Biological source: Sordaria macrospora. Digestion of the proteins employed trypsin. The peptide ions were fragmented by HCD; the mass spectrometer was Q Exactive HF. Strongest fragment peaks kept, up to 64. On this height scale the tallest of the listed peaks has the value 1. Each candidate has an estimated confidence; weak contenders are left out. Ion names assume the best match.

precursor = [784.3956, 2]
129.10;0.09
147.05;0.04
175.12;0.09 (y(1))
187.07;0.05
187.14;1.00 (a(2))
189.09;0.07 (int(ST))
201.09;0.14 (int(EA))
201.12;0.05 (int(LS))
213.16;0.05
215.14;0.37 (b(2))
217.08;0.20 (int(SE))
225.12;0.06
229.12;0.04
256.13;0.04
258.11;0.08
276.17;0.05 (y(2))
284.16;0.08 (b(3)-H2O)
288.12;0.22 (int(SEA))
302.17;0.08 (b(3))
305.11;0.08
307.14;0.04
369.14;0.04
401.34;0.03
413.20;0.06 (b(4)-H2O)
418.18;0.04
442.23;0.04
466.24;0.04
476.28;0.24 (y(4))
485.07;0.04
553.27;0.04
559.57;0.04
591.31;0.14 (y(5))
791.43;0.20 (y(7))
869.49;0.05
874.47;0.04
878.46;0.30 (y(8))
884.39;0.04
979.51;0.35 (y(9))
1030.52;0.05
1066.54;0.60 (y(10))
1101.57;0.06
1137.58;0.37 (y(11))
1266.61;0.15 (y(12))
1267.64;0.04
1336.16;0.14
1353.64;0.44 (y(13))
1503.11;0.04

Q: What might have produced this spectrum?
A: TLSEASTSSLDSITR [99%]

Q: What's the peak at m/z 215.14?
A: The ion observed at m/z 215.14 is b(2). It represents the first 2 residues (TL), charge 1+.

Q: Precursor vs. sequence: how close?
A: The computed m/z is 784.3941; the error is therefore +1.9 ppm.